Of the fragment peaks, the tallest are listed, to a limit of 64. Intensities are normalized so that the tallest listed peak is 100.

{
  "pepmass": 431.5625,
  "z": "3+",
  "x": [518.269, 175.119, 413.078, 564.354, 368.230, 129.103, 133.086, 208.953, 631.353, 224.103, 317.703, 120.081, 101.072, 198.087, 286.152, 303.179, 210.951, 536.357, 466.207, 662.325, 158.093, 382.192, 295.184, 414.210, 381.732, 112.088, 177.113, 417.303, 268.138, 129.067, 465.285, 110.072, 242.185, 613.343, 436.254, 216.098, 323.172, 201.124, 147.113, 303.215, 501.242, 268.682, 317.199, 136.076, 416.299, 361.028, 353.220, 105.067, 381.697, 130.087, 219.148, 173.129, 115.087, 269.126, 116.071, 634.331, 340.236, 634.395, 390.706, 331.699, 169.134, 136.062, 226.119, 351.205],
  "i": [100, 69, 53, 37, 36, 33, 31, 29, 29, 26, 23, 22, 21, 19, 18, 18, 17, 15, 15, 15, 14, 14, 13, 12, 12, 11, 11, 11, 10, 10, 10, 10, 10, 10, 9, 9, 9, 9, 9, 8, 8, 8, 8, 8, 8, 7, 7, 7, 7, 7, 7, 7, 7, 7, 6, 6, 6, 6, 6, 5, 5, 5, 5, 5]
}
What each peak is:
m/z 101.072: imm(Q)
m/z 112.088: imm(R-NH3)
m/z 158.093: y1-NH3
m/z 173.129: internal LS-CO
m/z 175.119: y1
m/z 198.087: internal SQ-H2O
m/z 201.124: internal LS
m/z 216.098: internal SQ
m/z 242.185: b2
m/z 286.152: y2-NH3
m/z 303.179: y2
m/z 368.230: b4-H3PO4
m/z 414.210: y3-NH3
m/z 465.285: b5-H3PO4
m/z 466.207: b4
m/z 501.242: y4-NH3
m/z 518.269: y4
m/z 564.354: b6-H3PO4
m/z 613.343: y5-H2O
m/z 631.353: y5
m/z 634.331: a6
m/z 662.325: b6
Interpretation: KLS(ph)GPVLSQQR, near certain, 99%
PTMs: phosphorylation on S3
Chemical formula: C52H94N17O19P
Mass error: +0.6 ppm
Bonds covered: 6 of 10
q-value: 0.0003
Protein: Mediator of RNA polymerase II transcription subunit 12 (srb8, Q7SGG0)

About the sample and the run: Material from Neurospora crassa was analysed. The proteins were cleaved with trypsin. Run on Q Exactive.